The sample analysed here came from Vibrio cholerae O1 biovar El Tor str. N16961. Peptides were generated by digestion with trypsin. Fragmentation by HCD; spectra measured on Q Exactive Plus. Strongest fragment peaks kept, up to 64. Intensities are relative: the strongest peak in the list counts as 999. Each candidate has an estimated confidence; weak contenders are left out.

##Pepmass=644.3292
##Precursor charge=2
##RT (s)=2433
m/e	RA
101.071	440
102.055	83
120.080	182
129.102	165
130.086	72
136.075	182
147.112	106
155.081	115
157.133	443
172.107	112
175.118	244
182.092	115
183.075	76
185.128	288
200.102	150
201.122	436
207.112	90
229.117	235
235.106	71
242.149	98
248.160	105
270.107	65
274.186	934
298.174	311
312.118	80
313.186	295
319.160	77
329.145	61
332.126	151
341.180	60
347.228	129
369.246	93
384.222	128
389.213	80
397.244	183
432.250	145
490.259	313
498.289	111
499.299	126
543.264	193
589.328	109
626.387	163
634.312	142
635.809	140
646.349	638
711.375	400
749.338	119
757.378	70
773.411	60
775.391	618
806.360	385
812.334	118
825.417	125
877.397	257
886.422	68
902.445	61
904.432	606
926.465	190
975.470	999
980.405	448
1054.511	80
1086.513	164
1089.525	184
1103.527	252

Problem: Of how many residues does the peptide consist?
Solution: It contains 12 residues.

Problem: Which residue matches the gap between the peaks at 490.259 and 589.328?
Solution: Between the peaks lies a gap of 99.069, matching valine (V), for which the residue mass is 99.068.

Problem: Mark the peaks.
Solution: 101.071 Q immonium | 102.055 E immonium | 157.133 a2 | 172.107 int. QA-CO | 175.118 y1 | 185.128 b2 | 200.102 int. QA | 201.122 int. VT | 242.149 int. LQ | 274.186 y2 | 313.186 b3 | 329.145 int. QAE | 384.222 b4 | 389.213 y3 | 490.259 y4 | 543.264 y10-H2O(2+) | 589.328 y5 | 635.809 precursor-NH3(2+) | 646.349 y6 | 757.378 y7-H2O | 775.391 y7 | 886.422 y8-H2O | 904.432 y8 | 975.470 y9 | 1103.527 y10

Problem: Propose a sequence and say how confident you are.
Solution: ALQAEEGVTDVR
Certainty: very high
Also possible: -

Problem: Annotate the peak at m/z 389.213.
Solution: m/z: 389.213 | Ion: y3 | Description: the last 3 residues (DVR), charge 1+